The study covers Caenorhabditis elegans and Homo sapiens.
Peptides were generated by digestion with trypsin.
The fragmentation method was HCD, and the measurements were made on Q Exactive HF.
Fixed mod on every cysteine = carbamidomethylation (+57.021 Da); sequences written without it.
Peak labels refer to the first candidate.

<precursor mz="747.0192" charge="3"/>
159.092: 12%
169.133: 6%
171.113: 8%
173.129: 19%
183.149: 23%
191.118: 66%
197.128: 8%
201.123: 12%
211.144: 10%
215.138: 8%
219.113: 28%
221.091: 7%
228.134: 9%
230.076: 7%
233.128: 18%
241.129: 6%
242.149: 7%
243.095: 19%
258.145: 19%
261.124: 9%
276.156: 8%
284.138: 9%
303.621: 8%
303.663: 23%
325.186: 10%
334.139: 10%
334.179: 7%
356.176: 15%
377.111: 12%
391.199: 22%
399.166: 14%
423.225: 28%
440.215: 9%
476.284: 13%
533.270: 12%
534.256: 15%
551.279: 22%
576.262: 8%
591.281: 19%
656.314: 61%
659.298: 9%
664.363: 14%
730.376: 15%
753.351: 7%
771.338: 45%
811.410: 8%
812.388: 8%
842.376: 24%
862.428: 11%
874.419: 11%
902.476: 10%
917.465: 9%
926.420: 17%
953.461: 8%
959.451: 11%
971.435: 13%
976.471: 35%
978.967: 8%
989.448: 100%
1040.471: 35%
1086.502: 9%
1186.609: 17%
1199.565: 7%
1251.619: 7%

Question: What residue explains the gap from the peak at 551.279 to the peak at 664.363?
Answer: The residue mass of leucine or isoleucine (L/I) is 113.084, which matches the gap of 113.084.

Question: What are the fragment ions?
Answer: 276.156 y2, 423.225 y3, 551.279 y4, 664.363 y5, 811.410 y6, 926.420 y7, 1040.471 y8, 953.461 y15^2, 219.113 b2, 334.139 b3, 591.281 b5, 874.419 b7, 989.448 b8, 1086.502 b9, 1199.565 b10, 258.145 y2-H2O, 533.270 y4-H2O, 534.256 y4-NH3, 862.428 y7-CH4SO, 976.471 y8-CH4SO, 1186.609 y10-CH4SO, 971.435 b8-H2O, 191.118 a2, 183.149 int(PL-CO), 211.144 int(PL), 228.134 int(LN), 230.076 int(ND), 242.149 int(IQ), 284.138 int(PW), 325.186 int(PLN), 377.111 int(NDM[Oxidation]), 399.166 int(PWD), 440.215 int(DPLN), 159.092 Imm-W

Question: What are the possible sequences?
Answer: FADTRPWDPLNDM[Oxidation]IQFEK
Certainty: very high
Close rivals: none